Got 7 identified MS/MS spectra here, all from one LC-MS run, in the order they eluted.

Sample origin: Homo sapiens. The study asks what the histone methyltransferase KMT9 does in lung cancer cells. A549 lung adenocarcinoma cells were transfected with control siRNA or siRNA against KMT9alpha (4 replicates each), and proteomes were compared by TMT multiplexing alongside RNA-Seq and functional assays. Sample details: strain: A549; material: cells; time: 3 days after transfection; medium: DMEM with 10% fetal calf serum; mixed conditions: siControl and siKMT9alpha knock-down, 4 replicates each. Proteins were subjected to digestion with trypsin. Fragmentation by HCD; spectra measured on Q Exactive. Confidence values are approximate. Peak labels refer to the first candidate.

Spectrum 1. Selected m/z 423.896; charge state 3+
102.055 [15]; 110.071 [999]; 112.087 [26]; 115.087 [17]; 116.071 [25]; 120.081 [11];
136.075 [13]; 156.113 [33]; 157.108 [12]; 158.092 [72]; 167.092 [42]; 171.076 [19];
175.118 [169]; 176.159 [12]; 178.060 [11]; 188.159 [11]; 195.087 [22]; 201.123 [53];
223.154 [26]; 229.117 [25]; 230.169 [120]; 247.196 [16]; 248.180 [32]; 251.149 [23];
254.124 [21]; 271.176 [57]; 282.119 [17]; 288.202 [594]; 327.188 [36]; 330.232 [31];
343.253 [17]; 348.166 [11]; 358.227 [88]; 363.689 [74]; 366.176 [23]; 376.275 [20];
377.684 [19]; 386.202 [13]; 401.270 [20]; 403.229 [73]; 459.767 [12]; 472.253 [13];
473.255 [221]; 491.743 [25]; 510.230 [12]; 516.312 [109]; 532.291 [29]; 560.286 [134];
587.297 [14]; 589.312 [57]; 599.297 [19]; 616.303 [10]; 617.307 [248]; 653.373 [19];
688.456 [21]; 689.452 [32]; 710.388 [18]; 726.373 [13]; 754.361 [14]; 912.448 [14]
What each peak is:
y1+ +R 175.118
y2+ +L 288.202
y3+ +D 403.229
y4+ +L 516.312
y5+ +H 653.373
y5++ 327.188
y6+ +G 710.388
y8+ +DS 912.448
b1+ +[TMT6plex]-Q 358.227
b2+ +D 473.255
b3+ +S 560.286
b4+ +G 617.307
b5+ +H 754.361
b5++ 377.684
b7++ +LD 491.743
y1-H2O+ 157.108
y1-NH3+ 158.092
y2-NH3+ 271.176
y3-NH3+ 386.202
b4-H2O+ 599.297
a1+ 330.232
a3+ 532.291
a4+ 589.312
a5+ 726.373
int GH-CO 167.092
int GH 195.087
int LD-CO 201.123
int HL-CO 223.154
int LD 229.117
int HL 251.149
int SGH 282.119
int HLD 366.176
imm(H) 110.071
imm(R-NH3) 112.087
intact tag 230.169
Proposed peptide: [TMT6plex]-QDSGHLDLR (99%)
Mods: a TMT 6/10/11-plex tag on the N-terminus | Calculated mass: 1268.6676 Da | Intensity explained: 88% | Bond coverage: 8 of 8 | Observed mass: 1268.666 Da | Order not fixed by the main ion series: none

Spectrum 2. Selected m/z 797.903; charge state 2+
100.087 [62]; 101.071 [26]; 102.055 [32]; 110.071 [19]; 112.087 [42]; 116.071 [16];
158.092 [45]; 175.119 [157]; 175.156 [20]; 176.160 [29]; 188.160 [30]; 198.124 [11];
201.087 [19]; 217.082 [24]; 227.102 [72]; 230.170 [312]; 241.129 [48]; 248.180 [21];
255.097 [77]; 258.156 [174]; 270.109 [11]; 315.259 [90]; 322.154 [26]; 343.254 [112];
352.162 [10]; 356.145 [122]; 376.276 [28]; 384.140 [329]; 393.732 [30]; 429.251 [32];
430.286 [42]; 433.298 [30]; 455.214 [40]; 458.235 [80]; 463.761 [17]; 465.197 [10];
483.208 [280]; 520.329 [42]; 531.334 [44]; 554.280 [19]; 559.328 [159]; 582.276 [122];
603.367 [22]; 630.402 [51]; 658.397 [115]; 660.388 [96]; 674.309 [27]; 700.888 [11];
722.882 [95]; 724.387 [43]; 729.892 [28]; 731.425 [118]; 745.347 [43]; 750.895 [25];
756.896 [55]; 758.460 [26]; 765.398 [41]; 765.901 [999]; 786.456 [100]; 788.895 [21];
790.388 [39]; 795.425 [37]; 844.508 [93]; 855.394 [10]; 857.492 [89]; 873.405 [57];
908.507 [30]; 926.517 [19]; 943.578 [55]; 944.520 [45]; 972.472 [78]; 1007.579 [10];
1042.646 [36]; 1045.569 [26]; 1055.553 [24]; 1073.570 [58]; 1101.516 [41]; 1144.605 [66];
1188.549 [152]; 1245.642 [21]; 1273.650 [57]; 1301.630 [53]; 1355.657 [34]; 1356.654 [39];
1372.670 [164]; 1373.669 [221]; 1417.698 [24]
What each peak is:
y1+ +R 175.119
y2+ +M[Oxidation] 322.154
b1+ +[TMT6plex]-L 343.254
b2+ +S 430.286
b3+ +E 559.328
b4+ +V 658.397
b5+ +Q 786.456
b6+ +A 857.492
b7+ +S 944.520
b8+ +E 1073.570
b9+ +A 1144.605
b10+ +E 1273.650
y1-NH3+ 158.092
y2-CH4SO+ 258.156
y4-CH4SO+ 458.235
y6-CH4SO+ 674.309
y7-CH4SO+ 745.347
y8-CH4SO+ 873.405
y9-CH4SO+ 972.472
y10-CH4SO+ 1101.516
y11-CH4SO+ 1188.549
b7-H2O+ 926.517
b8-H2O+ 1055.553
a1+ 315.259
a3+ 531.334
a4+ 630.402
a5+ 758.460
a8+ 1045.569
precursor-CH4SO++ 765.901
precursor-H2O++ 788.895
imm(Q) 101.071
imm(E) 102.055
imm(R-NH3) 112.087
intact tag 230.170
Proposed peptide: [TMT6plex]-LSEVQASEAEM[Oxidation]R (99%)
Mods: a TMT 6/10/11-plex tag on the N-terminus and oxidation on M11 | Calculated mass: 1593.7871 Da | Intensity explained: 54% | Bond coverage: 11 of 11 | Observed mass: 1593.791 Da | Order not fixed by the main ion series: none

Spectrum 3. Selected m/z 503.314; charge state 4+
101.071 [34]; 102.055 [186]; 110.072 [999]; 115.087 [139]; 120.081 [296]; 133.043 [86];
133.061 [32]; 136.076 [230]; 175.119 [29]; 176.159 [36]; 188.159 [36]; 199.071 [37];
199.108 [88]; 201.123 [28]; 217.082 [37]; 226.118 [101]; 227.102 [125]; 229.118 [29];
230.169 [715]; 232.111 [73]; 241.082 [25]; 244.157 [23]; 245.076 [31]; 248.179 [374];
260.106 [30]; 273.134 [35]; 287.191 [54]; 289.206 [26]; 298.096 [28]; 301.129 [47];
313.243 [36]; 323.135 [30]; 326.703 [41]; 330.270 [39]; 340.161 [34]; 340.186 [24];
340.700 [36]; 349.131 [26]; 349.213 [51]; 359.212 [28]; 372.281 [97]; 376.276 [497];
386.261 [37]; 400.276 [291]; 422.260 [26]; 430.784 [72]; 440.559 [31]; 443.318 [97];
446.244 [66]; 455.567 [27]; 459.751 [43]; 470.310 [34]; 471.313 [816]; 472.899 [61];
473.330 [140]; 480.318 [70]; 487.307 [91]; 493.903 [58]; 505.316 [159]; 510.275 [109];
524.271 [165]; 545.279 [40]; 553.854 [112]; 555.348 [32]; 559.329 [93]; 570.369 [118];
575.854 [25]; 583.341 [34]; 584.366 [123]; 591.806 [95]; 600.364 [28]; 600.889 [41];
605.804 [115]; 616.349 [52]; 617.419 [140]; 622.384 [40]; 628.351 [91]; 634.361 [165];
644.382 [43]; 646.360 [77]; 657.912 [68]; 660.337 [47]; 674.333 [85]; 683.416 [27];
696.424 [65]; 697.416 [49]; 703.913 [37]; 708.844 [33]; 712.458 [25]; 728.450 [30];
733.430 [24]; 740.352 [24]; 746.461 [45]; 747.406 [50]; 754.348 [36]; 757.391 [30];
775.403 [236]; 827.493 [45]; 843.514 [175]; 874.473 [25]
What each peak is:
y1+ +K[TMT6plex] 376.276
y3+ +LQ 617.419
y4+ +E 746.461
y5+ +P 843.514
y5++ 422.260
y6++ +K[TMT6plex] 600.889
y7++ +N 657.912
b1+ +[TMT6plex]-G 287.191
b2+ +L 400.276
b3+ +A 471.313
b5+ +PQ 696.424
b7++ +NK[TMT6plex] 584.366
b9++ +PE 697.416
y2-NH3+ 487.307
y2-NH3++ 244.157
y4-H2O+ 728.450
b7-NH3++ 575.854
a2+ 372.281
a3+ 443.318
int PQN 340.161
int PEL 340.186
int QNK[TMT6plex] 600.364
imm(Q) 101.071
imm(E) 102.055
intact tag 230.169
Proposed peptide: [TMT6plex]-GLAPQNK[TMT6plex]PELQK[TMT6plex] (99%)
Mods: a TMT 6/10/11-plex tag on the N-terminus, a TMT 6/10/11-plex tag on K7 and a TMT 6/10/11-plex tag on K12 | Calculated mass: 2009.2242 Da | Intensity explained: 38% | Bond coverage: 9 of 11 | Observed mass: 2009.227 Da | Order not fixed by the main ion series: P4-Q5, L10-Q11

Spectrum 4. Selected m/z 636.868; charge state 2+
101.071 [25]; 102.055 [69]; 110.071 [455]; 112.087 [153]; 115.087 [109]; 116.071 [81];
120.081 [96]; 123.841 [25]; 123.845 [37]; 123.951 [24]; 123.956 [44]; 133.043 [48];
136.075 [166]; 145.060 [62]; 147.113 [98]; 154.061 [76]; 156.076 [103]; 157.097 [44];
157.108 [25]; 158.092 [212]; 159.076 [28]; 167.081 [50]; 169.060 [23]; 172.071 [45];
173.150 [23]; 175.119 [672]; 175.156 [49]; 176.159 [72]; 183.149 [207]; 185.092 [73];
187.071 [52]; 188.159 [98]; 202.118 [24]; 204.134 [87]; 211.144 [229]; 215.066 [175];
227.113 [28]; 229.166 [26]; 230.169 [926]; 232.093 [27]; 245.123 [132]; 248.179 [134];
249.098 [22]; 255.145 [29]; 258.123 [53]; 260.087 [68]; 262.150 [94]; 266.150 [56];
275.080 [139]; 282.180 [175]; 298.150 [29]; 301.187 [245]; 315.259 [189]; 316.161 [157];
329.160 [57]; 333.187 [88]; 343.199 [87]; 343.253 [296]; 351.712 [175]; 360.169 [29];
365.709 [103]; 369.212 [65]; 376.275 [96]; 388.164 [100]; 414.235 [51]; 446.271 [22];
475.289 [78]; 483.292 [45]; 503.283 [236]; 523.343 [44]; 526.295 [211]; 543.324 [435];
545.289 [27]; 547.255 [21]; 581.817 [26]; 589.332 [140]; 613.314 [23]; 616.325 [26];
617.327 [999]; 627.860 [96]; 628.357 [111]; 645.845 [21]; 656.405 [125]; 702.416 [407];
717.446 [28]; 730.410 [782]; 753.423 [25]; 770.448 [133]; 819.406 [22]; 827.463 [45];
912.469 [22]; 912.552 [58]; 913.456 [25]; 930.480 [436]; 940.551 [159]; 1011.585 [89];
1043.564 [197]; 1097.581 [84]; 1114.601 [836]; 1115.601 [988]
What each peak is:
y1+ +R 175.119
y2+ +S 262.150
y3+ +A 333.187
y4+ +L 446.271
y5+ +P 543.324
y6+ +I 656.405
y7+ +N 770.448
y8+ +C[Carbamidomethyl] 930.480
b1+ +[TMT6plex]-L 343.253
b2+ +C[Carbamidomethyl] 503.283
b3+ +N 617.327
b4+ +I 730.410
b5+ +P 827.463
b6+ +L 940.551
b7+ +A 1011.585
y1-H2O+ 157.108
y1-NH3+ 158.092
y2-NH3+ 245.123
y3-NH3+ 316.161
y5-NH3+ 526.295
y7-NH3+ 753.423
y8-H2O+ 912.469
y8-NH3+ 913.456
a1+ 315.259
a2+ 475.289
a3+ 589.332
a4+ 702.416
a6+ 912.552
precursor-H2O++ 627.860
precursor-NH3++ 628.357
int AS 159.076
int IP-CO 183.149
int IP 211.144
int C[Carbamidomethyl]N 275.080
int PLA 282.180
int PLAS 369.212
int C[Carbamidomethyl]NI 388.164
imm(R-NH3) 112.087
imm(C(cam)) 133.043
intact tag 230.169
Proposed peptide: [TMT6plex]-LC[Carbamidomethyl]NIPLASR (99%)
Mods: a TMT 6/10/11-plex tag on the N-terminus and carbamidomethylation on C2 | Calculated mass: 1271.7223 Da | Intensity explained: 59% | Bond coverage: 8 of 8 | Observed mass: 1271.721 Da | Order not fixed by the main ion series: none

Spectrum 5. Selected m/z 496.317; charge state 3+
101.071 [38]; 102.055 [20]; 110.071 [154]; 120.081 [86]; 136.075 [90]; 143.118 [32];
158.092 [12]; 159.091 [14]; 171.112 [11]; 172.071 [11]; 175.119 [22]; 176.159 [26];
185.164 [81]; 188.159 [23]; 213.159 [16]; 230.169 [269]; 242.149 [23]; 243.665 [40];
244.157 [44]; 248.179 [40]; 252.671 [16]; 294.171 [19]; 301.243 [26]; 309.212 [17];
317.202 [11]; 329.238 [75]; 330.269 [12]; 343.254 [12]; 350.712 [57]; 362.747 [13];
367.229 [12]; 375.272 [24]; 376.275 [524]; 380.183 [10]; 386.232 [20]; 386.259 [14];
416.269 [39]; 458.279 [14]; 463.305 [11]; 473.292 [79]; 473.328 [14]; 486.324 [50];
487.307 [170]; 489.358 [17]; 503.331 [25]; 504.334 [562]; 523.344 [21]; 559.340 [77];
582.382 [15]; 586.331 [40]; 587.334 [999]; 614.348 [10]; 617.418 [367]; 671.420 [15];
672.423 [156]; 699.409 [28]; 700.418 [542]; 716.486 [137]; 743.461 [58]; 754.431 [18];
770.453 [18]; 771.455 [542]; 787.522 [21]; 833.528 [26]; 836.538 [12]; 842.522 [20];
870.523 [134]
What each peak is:
y1+ +K[TMT6plex] 376.275
y2+ +Q 504.334
y2++ 252.671
y3+ +I 617.418
y3++ 309.212
y4+ +V 716.486
y5+ +A 787.522
b1+ +[TMT6plex]-V 329.238
b2+ +S 416.269
b3+ +G 473.292
b4+ +N 587.334
b5+ +L 700.418
b6+ +A 771.455
b7+ +V 870.523
y2-H2O+ 486.324
y2-NH3+ 487.307
y2-NH3++ 244.157
b6-NH3+ 754.431
a1+ 301.243
a4+ 559.340
a5+ 672.423
a6+ 743.461
int AV-CO 143.118
int AV 171.112
int GN 172.071
int VI-CO 185.164
int VI 213.159
int IQ 242.149
imm(Q) 101.071
intact tag 230.169
Proposed peptide: [TMT6plex]-VSGNLAVIQK[TMT6plex] (99%)
Mods: a TMT 6/10/11-plex tag on the N-terminus and a TMT 6/10/11-plex tag on K10 | Calculated mass: 1485.9285 Da | Intensity explained: 83% | Bond coverage: 9 of 9 | Observed mass: 1485.929 Da | Order not fixed by the main ion series: none

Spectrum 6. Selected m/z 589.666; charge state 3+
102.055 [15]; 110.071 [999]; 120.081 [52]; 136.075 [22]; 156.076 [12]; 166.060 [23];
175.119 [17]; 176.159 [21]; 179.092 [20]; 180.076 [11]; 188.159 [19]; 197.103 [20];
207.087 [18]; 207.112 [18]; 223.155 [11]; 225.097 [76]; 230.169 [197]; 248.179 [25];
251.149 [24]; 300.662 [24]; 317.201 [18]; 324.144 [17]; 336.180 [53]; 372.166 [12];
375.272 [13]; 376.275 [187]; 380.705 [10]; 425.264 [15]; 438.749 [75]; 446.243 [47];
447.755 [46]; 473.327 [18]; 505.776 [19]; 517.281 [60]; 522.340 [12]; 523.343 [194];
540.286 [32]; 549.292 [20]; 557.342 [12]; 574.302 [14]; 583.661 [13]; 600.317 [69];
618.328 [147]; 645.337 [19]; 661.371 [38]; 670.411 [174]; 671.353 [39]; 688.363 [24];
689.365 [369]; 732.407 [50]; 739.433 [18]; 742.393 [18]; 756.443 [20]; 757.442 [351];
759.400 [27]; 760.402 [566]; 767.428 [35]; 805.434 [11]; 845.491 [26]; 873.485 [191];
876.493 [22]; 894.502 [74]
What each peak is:
y1+ +K[TMT6plex] 376.275
y2+ +F 523.343
y3+ +F 670.411
y4+ +S 757.442
y5+ +H 894.502
y5++ 447.755
y10++ 661.371
b1+ +[TMT6plex]-S 317.201
b2+ +E 446.243
b3+ +A 517.281
b4+ +T 618.328
b5+ +A 689.365
b6+ +A 760.402
b7+ +I 873.485
b8++ +H 505.776
b9++ +S 549.292
y4-H2O+ 739.433
y5-H2O+ 876.493
y5-H2O++ 438.749
b4-H2O+ 600.317
b5-H2O+ 671.353
b6-H2O+ 742.393
b9-H2O++ 540.286
a6+ 732.407
a7+ 845.491
precursor-H2O+++ 583.661
int HS-CO 197.103
int HS-H2O 207.087
int IH-CO 223.155
int HS 225.097
int IH 251.149
int HSF 372.166
imm(E) 102.055
imm(H) 110.071
imm(F) 120.081
intact tag 230.169
Proposed peptide: [TMT6plex]-SEATAAIHSFFK[TMT6plex] (99%)
Mods: a TMT 6/10/11-plex tag on the N-terminus and a TMT 6/10/11-plex tag on K12 | Calculated mass: 1765.9769 Da | Intensity explained: 89% | Bond coverage: 11 of 11 | Observed mass: 1765.976 Da | Order not fixed by the main ion series: none

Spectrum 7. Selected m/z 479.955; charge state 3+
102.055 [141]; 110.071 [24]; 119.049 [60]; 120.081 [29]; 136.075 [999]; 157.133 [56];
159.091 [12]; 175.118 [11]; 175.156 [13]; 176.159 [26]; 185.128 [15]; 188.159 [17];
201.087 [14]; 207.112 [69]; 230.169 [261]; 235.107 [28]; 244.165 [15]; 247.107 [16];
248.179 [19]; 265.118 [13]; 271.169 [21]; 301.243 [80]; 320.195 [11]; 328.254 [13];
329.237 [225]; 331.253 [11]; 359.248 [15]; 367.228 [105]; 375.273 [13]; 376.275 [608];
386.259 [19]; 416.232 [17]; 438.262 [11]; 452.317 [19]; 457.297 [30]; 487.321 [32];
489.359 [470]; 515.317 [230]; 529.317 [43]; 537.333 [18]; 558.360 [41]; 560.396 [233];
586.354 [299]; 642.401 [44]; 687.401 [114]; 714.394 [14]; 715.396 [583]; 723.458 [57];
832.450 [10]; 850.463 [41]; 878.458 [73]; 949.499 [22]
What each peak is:
y1+ +K[TMT6plex] 376.275
y2+ +L 489.359
y3+ +A 560.396
y4+ +Y 723.458
b1+ +[TMT6plex]-V 329.237
b2+ +W 515.317
b3+ +A 586.354
b4+ +E 715.396
b5+ +Y 878.458
b6+ +A 949.499
y1-NH3+ 359.248
a1+ 301.243
a2+ 487.321
a3+ 558.360
a4+ 687.401
a5+ 850.463
int AL-CO 157.133
int AL 185.128
int AE 201.087
int YA-CO 207.112
int YA 235.107
imm(E) 102.055
imm(Y) 136.075
imm(W) 159.091
intact tag 230.169
Proposed peptide: [TMT6plex]-VWAEYALK[TMT6plex] (99%)
Mods: a TMT 6/10/11-plex tag on the N-terminus and a TMT 6/10/11-plex tag on K8 | Calculated mass: 1436.8433 Da | Intensity explained: 88% | Bond coverage: 7 of 7 | Observed mass: 1436.843 Da | Order not fixed by the main ion series: none